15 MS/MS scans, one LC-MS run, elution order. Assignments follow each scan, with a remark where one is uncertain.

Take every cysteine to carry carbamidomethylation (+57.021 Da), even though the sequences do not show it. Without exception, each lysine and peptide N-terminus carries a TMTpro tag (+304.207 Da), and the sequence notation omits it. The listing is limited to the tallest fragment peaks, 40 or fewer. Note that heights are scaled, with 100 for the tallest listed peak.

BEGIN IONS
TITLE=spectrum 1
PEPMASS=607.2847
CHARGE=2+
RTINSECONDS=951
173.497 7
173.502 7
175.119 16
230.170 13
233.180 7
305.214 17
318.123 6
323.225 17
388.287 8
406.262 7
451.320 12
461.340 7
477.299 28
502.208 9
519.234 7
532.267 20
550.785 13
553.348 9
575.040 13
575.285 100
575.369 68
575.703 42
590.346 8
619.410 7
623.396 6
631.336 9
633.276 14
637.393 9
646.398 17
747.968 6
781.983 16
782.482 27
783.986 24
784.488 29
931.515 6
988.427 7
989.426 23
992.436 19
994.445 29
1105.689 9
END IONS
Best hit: M(ox)ENPSCR
Certainty: 90%
Other contenders: none found
Explained intensity: 25% | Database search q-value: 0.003 | Residues the ladder does not order: M1-E2, P4-C6
Marked peaks: 175.119: y(1); 519.234: y(4); 633.276: y(5); 318.123: y(2)-NH3; 502.208: y(4)-NH3; 631.336: b(3)-CH4SO; 575.285: p-CH4SO++; 305.214: tag ion

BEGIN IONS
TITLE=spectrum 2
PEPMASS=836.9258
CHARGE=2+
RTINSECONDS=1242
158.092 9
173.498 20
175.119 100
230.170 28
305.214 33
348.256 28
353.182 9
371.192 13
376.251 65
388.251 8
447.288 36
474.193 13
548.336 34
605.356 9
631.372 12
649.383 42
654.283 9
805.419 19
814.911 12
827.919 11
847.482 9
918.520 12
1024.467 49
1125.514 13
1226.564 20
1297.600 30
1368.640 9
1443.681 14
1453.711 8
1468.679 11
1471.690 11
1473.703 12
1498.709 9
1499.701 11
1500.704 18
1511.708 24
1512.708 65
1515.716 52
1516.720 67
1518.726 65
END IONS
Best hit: AATTPTATYNSDR
Certainty: 99%
Other contenders: none found
Explained intensity: 53% | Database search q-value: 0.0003 | Residues the ladder does not order: P5-T6, Y9-D12
Marked peaks: 175.119: y(1); 654.283: y(5); 1024.467: y(9); 1125.514: y(10); 1226.564: y(11); 1297.600: y(12); 376.251: b(1); 447.288: b(2); 548.336: b(3); 649.383: b(4); 847.482: b(6); 918.520: b(7); 158.092: y(1)-NH3; 474.193: y(4)-NH3; 631.372: b(4)-H2O; 348.256: a(1); 827.919: p-H2O++; 371.192: internal ATTP; 305.214: tag ion

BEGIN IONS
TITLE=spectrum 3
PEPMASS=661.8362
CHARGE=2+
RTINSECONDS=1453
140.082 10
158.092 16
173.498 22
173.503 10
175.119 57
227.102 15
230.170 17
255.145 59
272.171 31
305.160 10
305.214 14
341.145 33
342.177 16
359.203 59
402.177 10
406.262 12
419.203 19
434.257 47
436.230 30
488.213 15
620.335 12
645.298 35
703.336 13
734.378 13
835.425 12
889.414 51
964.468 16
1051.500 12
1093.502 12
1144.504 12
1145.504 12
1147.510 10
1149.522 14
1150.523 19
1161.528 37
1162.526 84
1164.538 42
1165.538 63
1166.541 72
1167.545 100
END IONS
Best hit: EWGGTESPR
Certainty: 99%
Other contenders: none found
Explained intensity: 39% | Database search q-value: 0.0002 | Residues the ladder does not order: none
Marked peaks: 175.119: y(1); 272.171: y(2); 359.203: y(3); 703.336: y(7); 889.414: y(8); 434.257: b(1); 620.335: b(2); 734.378: b(4); 835.425: b(5); 964.468: b(6); 1051.500: b(7); 158.092: y(1)-NH3; 255.145: y(2)-NH3; 342.177: y(3)-NH3; 406.262: a(1); 402.177: internal WGGT; 305.214: tag ion

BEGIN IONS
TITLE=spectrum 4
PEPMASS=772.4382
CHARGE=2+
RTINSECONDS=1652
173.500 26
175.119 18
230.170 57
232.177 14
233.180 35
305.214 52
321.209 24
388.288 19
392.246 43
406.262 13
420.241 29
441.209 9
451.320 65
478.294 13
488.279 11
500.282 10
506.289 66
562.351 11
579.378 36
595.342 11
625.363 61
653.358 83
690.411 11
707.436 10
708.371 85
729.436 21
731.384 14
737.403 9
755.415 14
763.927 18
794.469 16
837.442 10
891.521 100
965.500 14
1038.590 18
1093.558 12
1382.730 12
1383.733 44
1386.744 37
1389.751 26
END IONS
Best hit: SNFPSQQK
Certainty: 99%
Other contenders: none found
Explained intensity: 56% | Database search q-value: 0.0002 | Residues the ladder does not order: none
Marked peaks: 451.320: y(1); 579.378: y(2); 707.436: y(3); 794.469: y(4); 891.521: y(5); 1038.590: y(6); 392.246: b(1); 506.289: b(2); 653.358: b(3); 837.442: b(5); 965.500: b(6); 1093.558: b(7); 562.351: y(2)-NH3; 690.411: y(3)-NH3; 488.279: b(2)-H2O; 478.294: a(2); 625.363: a(3); 763.927: p-NH3++; 441.209: internal PSQQ; 305.214: tag ion

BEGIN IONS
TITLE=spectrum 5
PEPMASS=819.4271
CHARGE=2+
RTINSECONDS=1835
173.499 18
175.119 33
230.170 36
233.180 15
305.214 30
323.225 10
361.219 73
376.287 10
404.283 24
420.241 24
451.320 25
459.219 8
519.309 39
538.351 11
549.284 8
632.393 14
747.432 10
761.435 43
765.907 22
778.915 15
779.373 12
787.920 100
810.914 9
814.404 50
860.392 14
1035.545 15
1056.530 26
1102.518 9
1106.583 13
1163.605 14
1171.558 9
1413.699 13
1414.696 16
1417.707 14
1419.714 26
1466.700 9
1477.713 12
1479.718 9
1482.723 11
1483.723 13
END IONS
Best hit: DETESSFSK
Certainty: 90%
Other contenders: none found
Explained intensity: 14% | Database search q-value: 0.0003 | Residues the ladder does not order: T3-E4, S5-F7
Marked peaks: 451.320: y(1); 538.351: y(2); 420.241: b(1); 549.284: b(2); 779.373: b(4); 810.914: p-NH3++; 305.214: tag ion

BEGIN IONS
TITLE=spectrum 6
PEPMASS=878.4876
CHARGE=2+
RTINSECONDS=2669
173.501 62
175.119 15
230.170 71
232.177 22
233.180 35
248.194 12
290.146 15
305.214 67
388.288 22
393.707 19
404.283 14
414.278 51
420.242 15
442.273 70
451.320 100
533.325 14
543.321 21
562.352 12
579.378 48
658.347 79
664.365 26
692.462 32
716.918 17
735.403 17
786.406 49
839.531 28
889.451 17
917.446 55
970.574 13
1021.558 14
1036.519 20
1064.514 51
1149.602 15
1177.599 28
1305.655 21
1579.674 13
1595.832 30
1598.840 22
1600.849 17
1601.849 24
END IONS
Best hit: HTDQMFLQK
Certainty: 99%
Other contenders: none found
Explained intensity: 63% | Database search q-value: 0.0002 | Residues the ladder does not order: none
Marked peaks: 451.320: y(1); 579.378: y(2); 692.462: y(3); 839.531: y(4); 970.574: y(5); 442.273: b(1); 543.321: b(2); 658.347: b(3); 786.406: b(4); 393.707: b(4)++; 917.446: b(5); 1064.514: b(6); 1177.599: b(7); 1305.655: b(8); 562.352: y(2)-NH3; 414.278: a(1); 889.451: a(5); 1036.519: a(6); 1149.602: a(7); 305.214: tag ion

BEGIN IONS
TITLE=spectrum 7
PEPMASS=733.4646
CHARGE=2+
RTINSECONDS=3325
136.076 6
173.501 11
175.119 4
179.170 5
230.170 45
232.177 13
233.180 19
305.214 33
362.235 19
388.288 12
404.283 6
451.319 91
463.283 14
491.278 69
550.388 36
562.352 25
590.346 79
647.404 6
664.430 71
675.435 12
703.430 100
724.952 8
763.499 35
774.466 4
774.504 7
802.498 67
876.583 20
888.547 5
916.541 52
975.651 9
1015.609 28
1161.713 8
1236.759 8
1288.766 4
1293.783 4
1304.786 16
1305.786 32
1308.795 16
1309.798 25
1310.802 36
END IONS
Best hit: GLDLVNVK
Certainty: 99%
Other contenders: none found
Explained intensity: 65% | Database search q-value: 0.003 | Residues the ladder does not order: L2-D3
Marked peaks: 451.319: y(1); 550.388: y(2); 664.430: y(3); 763.499: y(4); 876.583: y(5); 362.235: b(1); 590.346: b(3); 703.430: b(4); 802.498: b(5); 916.541: b(6); 1015.609: b(7); 647.404: y(3)-NH3; 562.352: a(3); 675.435: a(4); 774.504: a(5); 888.547: a(6); 724.952: p-NH3++; 305.214: tag ion

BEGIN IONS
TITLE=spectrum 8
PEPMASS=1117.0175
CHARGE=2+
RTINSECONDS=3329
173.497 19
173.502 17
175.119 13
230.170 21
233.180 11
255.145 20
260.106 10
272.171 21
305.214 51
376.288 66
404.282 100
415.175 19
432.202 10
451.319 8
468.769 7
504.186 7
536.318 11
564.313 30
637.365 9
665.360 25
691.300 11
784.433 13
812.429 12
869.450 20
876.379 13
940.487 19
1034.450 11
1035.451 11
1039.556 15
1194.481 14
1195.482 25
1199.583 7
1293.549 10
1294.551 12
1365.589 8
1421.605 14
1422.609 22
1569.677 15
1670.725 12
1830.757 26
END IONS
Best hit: VCTFGAVCSAGQCVCPR
Certainty: 99%
Other contenders: none found
Explained intensity: 77% | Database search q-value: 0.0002 | Residues the ladder does not order: S9-A10, G11-Q12, C13-V14
Marked peaks: 175.119: y(1); 272.171: y(2); 432.202: y(3); 691.300: y(5); 876.379: y(7); 1034.450: y(9); 1194.481: y(10); 1293.549: y(11); 1421.605: y(13); 404.282: b(1); 564.313: b(2); 665.360: b(3); 812.429: b(4); 869.450: b(5); 940.487: b(6); 1039.556: b(7); 1199.583: b(8); 255.145: y(2)-NH3; 415.175: y(3)-NH3; 376.288: a(1); 536.318: a(2); 637.365: a(3); 784.433: a(4); 260.106: internal VC; 305.214: tag ion; 1035.451: y(9) M+1; 1294.551: y(11) M+1; 1422.609: y(13) M+1

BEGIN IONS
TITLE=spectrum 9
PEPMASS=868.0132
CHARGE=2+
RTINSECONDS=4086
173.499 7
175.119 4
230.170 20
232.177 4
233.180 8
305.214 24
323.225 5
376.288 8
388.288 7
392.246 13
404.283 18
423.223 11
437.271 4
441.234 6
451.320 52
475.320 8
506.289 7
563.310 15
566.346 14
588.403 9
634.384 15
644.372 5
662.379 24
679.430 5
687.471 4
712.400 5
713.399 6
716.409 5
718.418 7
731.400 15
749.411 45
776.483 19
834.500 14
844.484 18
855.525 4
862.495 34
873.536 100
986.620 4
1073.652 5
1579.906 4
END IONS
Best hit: SNGVSLPPLDK
Certainty: 99%
Other contenders: none found
Explained intensity: 77% | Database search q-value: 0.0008 | Residues the ladder does not order: none
Marked peaks: 451.320: y(1); 566.346: y(2); 679.430: y(3); 776.483: y(4); 873.536: y(5); 437.271: y(5)++; 986.620: y(6); 1073.652: y(7); 392.246: b(1); 506.289: b(2); 563.310: b(3); 662.379: b(4); 749.411: b(5); 862.495: b(6); 855.525: y(5)-H2O; 644.372: b(4)-H2O; 731.400: b(5)-H2O; 844.484: b(6)-H2O; 634.384: a(4); 834.500: a(6); 423.223: internal PPLD; 305.214: tag ion

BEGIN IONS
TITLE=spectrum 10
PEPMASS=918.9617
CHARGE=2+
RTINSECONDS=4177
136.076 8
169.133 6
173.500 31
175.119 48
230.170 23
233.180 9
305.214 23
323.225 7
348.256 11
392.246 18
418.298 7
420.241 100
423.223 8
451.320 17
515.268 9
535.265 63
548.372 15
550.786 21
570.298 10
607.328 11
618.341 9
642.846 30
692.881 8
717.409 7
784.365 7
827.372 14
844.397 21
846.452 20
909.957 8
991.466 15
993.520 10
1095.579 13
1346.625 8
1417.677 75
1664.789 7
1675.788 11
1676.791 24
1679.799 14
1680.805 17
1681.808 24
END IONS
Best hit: DPTVEFPPDLCSR
Certainty: 99%
Other contenders: none found
Explained intensity: 56% | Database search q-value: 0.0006 | Residues the ladder does not order: P2-T3, P7-D9, L10-S12
Marked peaks: 175.119: y(1); 535.265: y(4); 844.397: y(7); 991.466: y(8); 1417.677: y(12); 420.241: b(1); 618.341: b(3); 717.409: b(4); 846.452: b(5); 993.520: b(6); 827.372: y(7)-NH3; 392.246: a(1); 909.957: p-H2O++; 423.223: internal PPDL; 305.214: tag ion

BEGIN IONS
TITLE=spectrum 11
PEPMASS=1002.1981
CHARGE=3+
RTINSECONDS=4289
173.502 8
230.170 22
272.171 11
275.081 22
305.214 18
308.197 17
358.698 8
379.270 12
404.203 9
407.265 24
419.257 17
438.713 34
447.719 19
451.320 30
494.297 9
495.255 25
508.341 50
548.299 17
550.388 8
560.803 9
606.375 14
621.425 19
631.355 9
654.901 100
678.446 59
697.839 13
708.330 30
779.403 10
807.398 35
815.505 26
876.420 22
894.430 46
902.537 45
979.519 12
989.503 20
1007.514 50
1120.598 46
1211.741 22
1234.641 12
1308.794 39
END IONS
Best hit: NECVSLINCSSQPPLVSHGIGK
Certainty: 99%
Other contenders: none found
Explained intensity: 82% | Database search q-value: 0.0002 | Residues the ladder does not order: C9-Q12, P14-V16
Marked peaks: 451.320: y(1); 508.341: y(2); 621.425: y(3); 678.446: y(4); 815.505: y(5); 902.537: y(6); 1211.741: y(9); 606.375: y(9)++; 1308.794: y(10); 654.901: y(10)++; 419.257: b(1); 548.299: b(2); 708.330: b(3); 807.398: b(4); 894.430: b(5); 1007.514: b(6); 1120.598: b(7); 1234.641: b(8); 876.420: b(5)-H2O; 989.503: b(6)-H2O; 779.403: a(4); 979.519: a(6); 275.081: internal NC; 308.197: internal PPL; 407.265: internal PPLV; 494.297: internal PPLVS; 631.355: internal PPLVSH; 305.214: tag ion

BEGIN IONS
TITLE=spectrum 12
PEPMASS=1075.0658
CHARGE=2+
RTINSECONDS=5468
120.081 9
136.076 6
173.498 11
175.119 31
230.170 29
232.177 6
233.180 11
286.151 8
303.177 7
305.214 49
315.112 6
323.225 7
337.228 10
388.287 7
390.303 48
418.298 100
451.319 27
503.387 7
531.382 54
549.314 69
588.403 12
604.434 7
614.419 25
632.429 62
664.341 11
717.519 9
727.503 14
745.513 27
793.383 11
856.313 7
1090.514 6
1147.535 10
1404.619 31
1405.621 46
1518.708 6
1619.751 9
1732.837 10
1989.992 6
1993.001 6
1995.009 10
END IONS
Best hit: LLTLPCGPAEEDFVQR
Certainty: 99%
Other contenders: none found
Explained intensity: 78% | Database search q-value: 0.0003 | Residues the ladder does not order: P5-C6, P8-E10, F13-V14
Marked peaks: 175.119: y(1); 303.177: y(2); 549.314: y(4); 664.341: y(5); 793.383: y(6); 1090.514: y(9); 1147.535: y(10); 1404.619: y(12); 418.298: b(1); 531.382: b(2); 632.429: b(3); 745.513: b(4); 286.151: y(2)-NH3; 614.419: b(3)-H2O; 727.503: b(4)-H2O; 390.303: a(1); 503.387: a(2); 604.434: a(3); 717.519: a(4); 315.112: internal PCG; 120.081: Imm-F; 305.214: tag ion; 1405.621: y(12) M+1

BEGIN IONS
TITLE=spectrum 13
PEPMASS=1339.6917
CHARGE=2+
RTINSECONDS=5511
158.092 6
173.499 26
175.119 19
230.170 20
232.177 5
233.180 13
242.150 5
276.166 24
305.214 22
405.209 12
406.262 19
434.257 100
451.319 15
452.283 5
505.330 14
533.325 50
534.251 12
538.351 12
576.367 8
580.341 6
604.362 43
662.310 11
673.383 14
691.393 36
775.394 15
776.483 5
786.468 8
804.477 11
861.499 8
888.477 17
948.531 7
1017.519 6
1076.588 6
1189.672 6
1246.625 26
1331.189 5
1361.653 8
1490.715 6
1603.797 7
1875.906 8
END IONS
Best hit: EVASLGSQLQDTQELLQEETR
Certainty: 99%
Other contenders: none found
Explained intensity: 81% | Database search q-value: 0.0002 | Residues the ladder does not order: T12-Q13
Marked peaks: 175.119: y(1); 276.166: y(2); 405.209: y(3); 534.251: y(4); 662.310: y(5); 775.394: y(6); 888.477: y(7); 1017.519: y(8); 1246.625: y(10); 1361.653: y(11); 434.257: b(1); 533.325: b(2); 604.362: b(3); 691.393: b(4); 804.477: b(5); 861.499: b(6); 948.531: b(7); 1076.588: b(8); 1189.672: b(9); 158.092: y(1)-NH3; 673.383: b(4)-H2O; 786.468: b(5)-H2O; 406.262: a(1); 505.330: a(2); 576.367: a(3); 776.483: a(5); 1331.189: p-NH3++; 242.150: internal QL; 305.214: tag ion

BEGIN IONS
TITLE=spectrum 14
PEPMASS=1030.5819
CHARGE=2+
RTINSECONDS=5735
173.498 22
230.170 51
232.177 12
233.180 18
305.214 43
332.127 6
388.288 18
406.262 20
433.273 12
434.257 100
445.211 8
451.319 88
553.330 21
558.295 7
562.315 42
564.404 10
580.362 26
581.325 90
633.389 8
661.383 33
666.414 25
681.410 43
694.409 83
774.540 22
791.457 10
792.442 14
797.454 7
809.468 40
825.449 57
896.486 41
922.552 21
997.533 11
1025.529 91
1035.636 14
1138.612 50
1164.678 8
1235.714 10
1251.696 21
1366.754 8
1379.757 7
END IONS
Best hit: EFIMAELLQTEK
Certainty: 50%
Other contenders: EFIMAELIQTEK (50%)
Marked peaks for the leading candidate: 451.319: y(1); 580.362: y(2); 681.410: y(3); 809.468: y(4); 922.552: y(5); 1035.636: y(6); 1164.678: y(7); 1235.714: y(8); 1366.754: y(9); 434.257: b(1); 581.325: b(2); 694.409: b(3); 825.449: b(4); 896.486: b(5); 1025.529: b(6); 1138.612: b(7); 1251.696: b(8); 1379.757: b(9); 791.457: y(4)-H2O; 792.442: y(4)-NH3; 406.262: a(1); 553.330: a(2); 666.414: a(3); 797.454: a(4); 997.533: a(6); 332.127: internal MAE; 445.211: internal IMAE; 305.214: tag ion

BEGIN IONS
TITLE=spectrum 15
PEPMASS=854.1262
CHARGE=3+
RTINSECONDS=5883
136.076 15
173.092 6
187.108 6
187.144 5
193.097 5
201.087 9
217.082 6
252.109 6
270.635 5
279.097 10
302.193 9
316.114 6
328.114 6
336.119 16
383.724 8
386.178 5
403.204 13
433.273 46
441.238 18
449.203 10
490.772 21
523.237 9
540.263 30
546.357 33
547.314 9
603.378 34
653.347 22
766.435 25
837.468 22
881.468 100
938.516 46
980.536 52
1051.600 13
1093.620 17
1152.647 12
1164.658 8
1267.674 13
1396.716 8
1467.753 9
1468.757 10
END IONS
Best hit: QIGYDVLAEDTITALLHNNR
Certainty: 99%
Other contenders: none found
Explained intensity: 87% | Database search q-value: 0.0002 | Residues the ladder does not order: A14-L15, N18-R20
Marked peaks: 403.204: y(3); 540.263: y(4); 270.635: y(4)++; 653.347: y(5); 837.468: y(7); 938.516: y(8); 1051.600: y(9); 1152.647: y(10); 1267.674: y(11); 1396.716: y(12); 1467.753: y(13); 433.273: b(1); 546.357: b(2); 603.378: b(3); 766.435: b(4); 881.468: b(5); 980.536: b(6); 1093.620: b(7); 1164.658: b(8); 386.178: y(3)-NH3; 523.237: y(4)-NH3; 173.092: internal TA; 201.087: internal AE; 217.082: internal DT; 252.109: internal HN; 279.097: internal YD; 316.114: internal AED; 336.119: internal GYD; 449.203: internal IGYD; 136.076: Imm-Y; 1468.757: y(13) M+1

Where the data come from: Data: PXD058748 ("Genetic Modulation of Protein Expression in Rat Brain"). Sample organism: Rattus norvegicus. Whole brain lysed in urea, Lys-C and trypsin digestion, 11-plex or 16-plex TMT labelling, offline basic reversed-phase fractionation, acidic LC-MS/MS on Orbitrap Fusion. Experimental condition: material: whole brain. Protein cleavage by trypsin. The instrument was Orbitrap Fusion, and the fragmentation method was HCD.